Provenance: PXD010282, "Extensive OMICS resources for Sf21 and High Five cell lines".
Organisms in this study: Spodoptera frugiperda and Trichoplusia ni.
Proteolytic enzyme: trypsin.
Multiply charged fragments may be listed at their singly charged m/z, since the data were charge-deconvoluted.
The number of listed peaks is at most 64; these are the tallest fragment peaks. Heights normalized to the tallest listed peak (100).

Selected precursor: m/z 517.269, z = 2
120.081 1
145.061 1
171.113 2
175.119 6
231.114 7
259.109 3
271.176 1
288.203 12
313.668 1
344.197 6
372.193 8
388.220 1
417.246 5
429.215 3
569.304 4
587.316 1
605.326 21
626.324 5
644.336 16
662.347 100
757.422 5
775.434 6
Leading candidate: (-17.03)-QFIGSTELR
Confidence: secure
Theoretical neutral mass: 1032.5240 Da
Matched intensity: 95%
Protein match: Viral IAP-associated factor homolog (LOC113504833, A0A7E5WSG6)
Protein positions: 177-185
Species: Trichoplusia ni
Order not fixed by the main ion series: Q1-F2, S5-T6
Interpreted peaks:
120.081,imm F
145.061,int GS
171.113,int IG
175.119,y1
231.114,a2
259.109,b2
271.176,y2-NH3
288.203,y2
344.197,a3
372.193,b3
388.220,y7++
417.246,y3
429.215,b4
587.316,y5-H2O
605.326,y5
644.336,y6-H2O
662.347,y6
757.422,y7-H2O
775.434,y7